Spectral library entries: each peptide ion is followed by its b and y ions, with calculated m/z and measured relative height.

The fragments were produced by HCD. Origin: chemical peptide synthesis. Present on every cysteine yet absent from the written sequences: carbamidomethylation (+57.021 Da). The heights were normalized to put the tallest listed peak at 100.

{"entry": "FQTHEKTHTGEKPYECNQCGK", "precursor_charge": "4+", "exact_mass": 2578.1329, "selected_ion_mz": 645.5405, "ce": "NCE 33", "ions": [[646.293, 100, "y16+++"], [768.676, 68, "y19+++"], [735.311, 37, "y12++"], [276.134, 31, "b2"], [785.835, 30, "y13++"], [1155.456, 20, "y9"], [766.297, 18, "y6"], [734.993, 17, "y18+++"], [578.232, 15, "y9++"], [854.364, 13, "y14++"], [505.246, 12, "b8++"], [606.266, 11, "y5"], [895.340, 9, "y7"], [569.912, 9, "y14+++"], [811.362, 8, "y20+++"], [605.288, 8, "b15+++"], [204.134, 8, "y2"], [1058.403, 7, "y8"], [712.849, 7, "b12++"], [377.182, 7, "b3"], [555.770, 5, "b9++"], [364.165, 5, "y3"]]}

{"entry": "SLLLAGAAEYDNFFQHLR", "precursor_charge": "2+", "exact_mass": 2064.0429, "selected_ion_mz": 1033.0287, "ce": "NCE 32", "ions": [[314.207, 100, "b3"], [201.123, 65, "b2"], [1567.729, 55, "y13"], [175.119, 41, "y1"], [1439.670, 34, "y11"], [1638.766, 32, "y14"], [1239.591, 27, "y9"], [961.500, 25, "y7"], [1368.633, 25, "y10"], [1076.527, 19, "y8"], [288.203, 18, "y2"], [425.262, 15, "y3"], [1510.707, 15, "y12"], [427.292, 15, "b4"], [819.887, 13, "y14++"], [553.320, 13, "y4"], [700.389, 11, "y5"], [498.329, 11, "b5"], [847.457, 10, "y6"], [1751.850, 9, "y15"], [784.368, 7, "y13++"], [720.339, 7, "y11++"], [555.350, 7, "b6"], [876.429, 6, "y15++"], [989.513, 6, "y17++"], [626.387, 6, "b7"], [826.467, 6, "b9"]]}

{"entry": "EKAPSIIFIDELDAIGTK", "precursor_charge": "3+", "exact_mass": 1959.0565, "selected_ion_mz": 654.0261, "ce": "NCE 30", "ions": [[961.484, 100, "y9"], [626.351, 35, "b6"], [604.330, 34, "y6"], [739.435, 34, "b7"], [717.414, 31, "y7"], [305.182, 30, "y3"], [1074.568, 30, "y10"], [846.457, 29, "y8"], [886.503, 28, "b8"], [1221.636, 23, "y11"], [489.303, 13, "y5"], [418.266, 11, "y4"], [370.221, 6, "b7++"], [147.113, 6, "y1"], [443.755, 6, "b8++"], [248.160, 4, "y2"], [828.448, 4, "b15++"], [329.182, 4, "b3"], [1243.657, 3, "b11"], [513.267, 3, "b5"], [1114.614, 3, "b10"], [537.787, 2, "y10++"], [258.145, 2, "b2"], [999.587, 2, "b9"], [500.297, 1, "b9++"], [611.322, 1, "y11++"], [557.811, 1, "b10++"]]}

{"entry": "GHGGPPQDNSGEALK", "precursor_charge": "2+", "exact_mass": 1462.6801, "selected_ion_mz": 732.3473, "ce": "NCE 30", "ions": [[1269.607, 100, "y13"], [195.088, 96, "b2"], [1155.564, 38, "y11"], [309.131, 37, "b4"], [252.109, 33, "b3"], [578.286, 27, "y11++"], [1212.585, 26, "y12"], [1058.511, 25, "y10"], [703.837, 24, "y14++"], [147.113, 14, "y1"], [1133.461, 12, "b12"], [718.373, 10, "y7"], [1204.498, 9, "b13"], [833.400, 8, "y8"]]}

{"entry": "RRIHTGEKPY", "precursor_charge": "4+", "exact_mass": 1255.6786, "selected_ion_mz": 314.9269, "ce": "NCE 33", "ions": [[279.134, 100, "y2"], [282.180, 51, "b4++"], [157.108, 35, "b2++"], [425.736, 29, "b7++"], [188.456, 28, "b4+++"], [426.294, 26, "b3"], [361.214, 14, "b6++"], [313.210, 13, "b2"], [407.229, 11, "y3"], [182.081, 8, "y1"], [593.293, 8, "y5"], [297.150, 7, "y5++"]]}

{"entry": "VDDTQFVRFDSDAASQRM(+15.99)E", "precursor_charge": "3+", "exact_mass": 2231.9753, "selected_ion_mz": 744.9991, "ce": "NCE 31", "ions": [[837.881, 100, "y14++"], [1067.461, 89, "y18++"], [215.103, 88, "b2"], [666.288, 88, "y5"], [1009.947, 84, "y17++"], [737.325, 69, "y6"], [330.130, 57, "b3"], [808.362, 54, "y7"], [952.434, 54, "y16++"], [901.910, 53, "y15++"], [714.812, 52, "y12++"], [764.346, 52, "y13++"], [579.255, 32, "y4"], [431.177, 31, "b4"], [706.304, 21, "b6"], [451.197, 16, "y3"], [148.060, 14, "y1"], [923.389, 13, "y8"], [559.236, 12, "b5"], [961.474, 11, "b8"], [969.951, 11, "b17++"], [333.647, 10, "y5++"], [713.318, 9, "b12++"], [369.166, 9, "y6++"], [1223.569, 8, "b10"], [1425.628, 8, "b12"], [805.373, 7, "b7"], [295.096, 7, "y2"], [1272.516, 6, "y11"], [612.288, 6, "b10++"], [481.241, 5, "b8++"], [748.836, 4, "b13++"], [1108.542, 4, "b9"], [655.804, 2, "b11++"]]}

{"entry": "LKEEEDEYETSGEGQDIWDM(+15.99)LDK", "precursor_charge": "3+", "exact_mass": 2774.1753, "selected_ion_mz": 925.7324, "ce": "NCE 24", "ions": [[823.365, 100, "y6"], [1051.476, 59, "y8"], [920.374, 53, "b16++"], [1236.557, 45, "y10"], [637.286, 42, "y5"], [1165.490, 34, "b9"], [936.450, 33, "y7"], [1036.447, 25, "b8"], [1266.537, 21, "b10"], [262.140, 20, "y2"], [522.259, 18, "y4"], [873.384, 17, "b7"], [1422.621, 16, "y12"], [805.854, 14, "y14++"], [755.330, 14, "y13++"], [770.320, 14, "b13++"], [862.860, 13, "b15++"], [375.224, 13, "y3"], [1353.569, 11, "b11"], [1539.633, 11, "b13"], [711.814, 11, "y12++"], [1179.535, 10, "y9"], [629.314, 10, "b5"], [633.772, 10, "b10++"], [618.782, 9, "y10++"], [744.341, 9, "b6"], [976.916, 9, "b17++"], [1509.653, 9, "y13"], [242.186, 8, "b2"], [1410.591, 8, "b12"], [798.831, 7, "b14++"], [583.248, 7, "b9++"], [147.113, 7, "y1"], [705.799, 6, "b12++"], [590.271, 6, "y9++"], [1365.599, 6, "y11"], [870.375, 5, "y15++"], [1596.655, 5, "b14"], [500.271, 4, "b4"], [683.303, 4, "y11++"], [1610.700, 4, "y14"], [1069.955, 4, "b18++"], [1839.740, 3, "b16"], [951.907, 2, "y16++"], [371.229, 2, "b3"], [412.186, 2, "y6++"], [526.242, 2, "y8++"], [1073.942, 2, "y18++"], [468.728, 2, "y7++"], [518.727, 1, "b8++"], [1200.987, 1, "b20++"], [1257.529, 1, "b21++"], [1127.469, 1, "b19++"], [437.195, 1, "b7++"]]}

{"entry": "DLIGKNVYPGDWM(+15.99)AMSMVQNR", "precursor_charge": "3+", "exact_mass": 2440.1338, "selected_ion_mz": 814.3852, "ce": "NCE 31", "ions": [[734.361, 100, "y6"], [936.439, 90, "y8"], [865.402, 67, "y7"], [903.493, 60, "b8"], [229.118, 44, "b2"], [769.831, 43, "y13++"], [516.289, 37, "y4"], [647.329, 35, "y5"], [740.430, 35, "b7"], [1172.595, 28, "b11"], [417.220, 26, "y3"], [175.119, 23, "y1"], [1083.474, 19, "y9"], [342.202, 13, "b3"], [289.162, 8, "y2"], [753.358, 8, "b13++"], [399.224, 6, "b4"], [679.841, 6, "b12++"], [641.362, 5, "b6"]]}

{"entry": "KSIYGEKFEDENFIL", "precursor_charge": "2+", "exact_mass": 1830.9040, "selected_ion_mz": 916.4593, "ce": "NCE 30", "ions": [[794.370, 100, "b13++"], [720.836, 55, "b12++"], [850.912, 36, "b14++"], [245.186, 32, "y2"], [678.346, 30, "b6"], [492.282, 28, "b4"], [663.814, 21, "b11++"], [329.218, 20, "b3"], [806.441, 15, "b7"], [599.293, 14, "b10++"], [1082.552, 12, "b9"], [1197.579, 12, "b10"], [953.509, 10, "b8"], [1326.621, 10, "b11"], [216.134, 9, "b2"], [1440.664, 5, "b12"], [549.303, 5, "b5"], [506.297, 4, "y4"], [1340.637, 3, "y11"], [1154.573, 3, "y9"], [541.779, 3, "b9++"], [132.102, 2, "y1"], [1587.733, 2, "b13"], [392.254, 2, "y3"]]}

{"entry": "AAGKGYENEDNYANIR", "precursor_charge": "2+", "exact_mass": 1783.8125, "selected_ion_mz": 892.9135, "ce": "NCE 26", "ions": [[821.876, 100, "y14++"], [1457.629, 69, "y12"], [1108.502, 50, "y9"], [750.389, 43, "y6"], [1237.544, 38, "y10"], [793.366, 36, "y13++"], [865.416, 32, "y7"], [328.198, 28, "b4"], [548.283, 26, "b6"], [677.325, 24, "b7"], [857.395, 23, "y15++"], [994.459, 23, "y8"], [1035.438, 23, "b10"], [473.283, 21, "y4"], [385.219, 21, "b5"], [175.119, 20, "y1"], [402.246, 19, "y3"], [1400.608, 18, "y11"], [920.411, 10, "b9"], [288.203, 10, "y2"], [636.346, 9, "y5"], [791.368, 7, "b8"], [1312.544, 5, "b12"], [1149.481, 5, "b11"], [1610.708, 2, "b15"], [200.103, 1, "b3"], [143.081, 1, "b2"]]}

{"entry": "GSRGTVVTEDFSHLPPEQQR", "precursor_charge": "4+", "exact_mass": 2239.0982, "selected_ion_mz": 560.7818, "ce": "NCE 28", "ions": [[754.384, 100, "y6"], [558.299, 70, "b6"], [792.376, 58, "y13++"], [657.368, 45, "b7"], [377.696, 35, "y6++"], [741.852, 28, "y12++"], [677.331, 24, "y11++"], [743.868, 13, "b14++"], [431.236, 12, "y3"], [175.119, 10, "y1"], [687.326, 9, "b13++"], [867.468, 9, "y7"], [619.817, 8, "y10++"], [546.283, 7, "y9++"], [459.231, 6, "b5"], [758.416, 6, "b8"], [329.188, 6, "b7++"], [841.910, 5, "y14++"], [502.767, 4, "y8++"], [379.711, 3, "b8++"], [444.233, 1, "b9++"]]}